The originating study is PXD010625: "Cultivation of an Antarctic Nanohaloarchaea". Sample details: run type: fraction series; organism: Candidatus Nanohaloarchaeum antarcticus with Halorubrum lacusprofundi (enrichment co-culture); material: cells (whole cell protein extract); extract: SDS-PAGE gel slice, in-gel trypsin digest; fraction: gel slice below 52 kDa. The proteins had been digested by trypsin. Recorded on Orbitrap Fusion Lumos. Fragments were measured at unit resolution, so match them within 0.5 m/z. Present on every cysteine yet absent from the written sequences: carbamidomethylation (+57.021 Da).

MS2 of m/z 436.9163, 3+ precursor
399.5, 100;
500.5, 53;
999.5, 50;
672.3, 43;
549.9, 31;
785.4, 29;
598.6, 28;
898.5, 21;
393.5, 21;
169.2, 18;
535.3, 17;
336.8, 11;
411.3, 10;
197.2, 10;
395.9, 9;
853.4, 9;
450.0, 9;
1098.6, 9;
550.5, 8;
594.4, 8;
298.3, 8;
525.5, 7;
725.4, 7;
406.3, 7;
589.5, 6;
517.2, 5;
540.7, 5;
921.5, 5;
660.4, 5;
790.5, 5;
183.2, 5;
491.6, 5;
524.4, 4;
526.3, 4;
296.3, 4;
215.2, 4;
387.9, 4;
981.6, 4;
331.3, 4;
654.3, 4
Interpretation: LPVTLIHEMQK (0.99)
Modifications: none; Chemical formula: C59H101N15O16S; Monoisotopic mass: 1307.7271 Da; Matched intensity: 79%; Bond coverage: 8 of 10; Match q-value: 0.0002
Ions assigned: y3 (406.3) | y4 (535.3) | y5 (672.3) | y5++ (336.8) | y6 (785.4) | y6++ (393.5) | y7 (898.5) | y7++ (450.0) | y8 (999.5) | y8++ (500.5) | y9 (1098.6) | y9++ (549.9) | y10++ (598.6) | y10+++ (399.5) | b4 (411.3) | b5 (524.4) | b7++ (387.9) | y4-H2O (517.2) | y5-H2O (654.3) | y8-H2O (981.6) | y10-H2O++ (589.5) | a2 (183.2)